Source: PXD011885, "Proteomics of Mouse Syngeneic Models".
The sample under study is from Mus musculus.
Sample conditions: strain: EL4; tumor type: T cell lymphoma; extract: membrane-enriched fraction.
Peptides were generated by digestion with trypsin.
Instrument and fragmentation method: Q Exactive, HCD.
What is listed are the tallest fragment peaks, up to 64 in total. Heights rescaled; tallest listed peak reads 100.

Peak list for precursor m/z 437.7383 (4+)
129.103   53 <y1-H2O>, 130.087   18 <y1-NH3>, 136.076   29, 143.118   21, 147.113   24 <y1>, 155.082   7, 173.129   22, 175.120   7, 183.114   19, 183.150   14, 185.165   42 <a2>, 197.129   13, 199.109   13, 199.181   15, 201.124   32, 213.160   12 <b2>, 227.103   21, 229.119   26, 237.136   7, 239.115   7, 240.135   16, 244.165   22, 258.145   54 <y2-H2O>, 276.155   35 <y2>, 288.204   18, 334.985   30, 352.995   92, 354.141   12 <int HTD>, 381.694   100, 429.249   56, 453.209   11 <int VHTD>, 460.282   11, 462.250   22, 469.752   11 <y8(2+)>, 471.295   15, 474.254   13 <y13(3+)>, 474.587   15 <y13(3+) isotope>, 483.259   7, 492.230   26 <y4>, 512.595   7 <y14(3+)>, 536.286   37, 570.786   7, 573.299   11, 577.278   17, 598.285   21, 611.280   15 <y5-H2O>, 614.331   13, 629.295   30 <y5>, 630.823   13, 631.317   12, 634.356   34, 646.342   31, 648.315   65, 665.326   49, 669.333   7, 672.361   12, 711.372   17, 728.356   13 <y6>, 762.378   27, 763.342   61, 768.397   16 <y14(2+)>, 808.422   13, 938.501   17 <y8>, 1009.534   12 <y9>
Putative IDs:
1) VLDGPEKAPIVHTDEK - 99%
Modifications: none
Monoisotopic mass: 1746.9152 Da
Bond coverage: 9 of 15
Organism: Mus musculus
Measured neutral mass: 1746.924 Da